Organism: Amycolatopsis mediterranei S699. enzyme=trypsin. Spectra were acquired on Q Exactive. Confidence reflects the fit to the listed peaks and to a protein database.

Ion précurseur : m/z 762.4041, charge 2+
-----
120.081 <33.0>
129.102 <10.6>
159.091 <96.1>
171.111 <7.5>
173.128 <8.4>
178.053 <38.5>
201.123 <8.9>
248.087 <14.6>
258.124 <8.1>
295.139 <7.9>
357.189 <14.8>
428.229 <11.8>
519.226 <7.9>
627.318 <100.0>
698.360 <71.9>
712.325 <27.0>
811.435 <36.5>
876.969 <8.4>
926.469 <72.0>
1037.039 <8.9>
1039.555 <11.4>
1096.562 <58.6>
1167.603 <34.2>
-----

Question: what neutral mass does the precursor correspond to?
Using (m/z − 1.00728) × 2, the mass is 1522.794 Da.

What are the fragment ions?
- y7, 627.32
- y8, 698.36
- y9, 811.44
- y10, 926.47
- y11, 1039.56
- y12, 1096.56
- y13, 1167.60
- b2, 171.11
- b3, 357.19
- b4, 428.23
- WA internal, 258.12
- imm W, 159.09

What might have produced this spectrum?
* GLWAGIDIAPGGPSGR [secure, 99%]

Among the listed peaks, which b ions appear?
b2, b3 and b4.

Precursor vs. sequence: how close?
The calculated m/z is 762.4019, so the error is +2.9 ppm.

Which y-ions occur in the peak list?
y7, y8, y9, y10, y11, y12 and y13.

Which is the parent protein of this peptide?
ornithine aminotransferase (RAM_13640, A0A9R0U821), residues 348 to 363.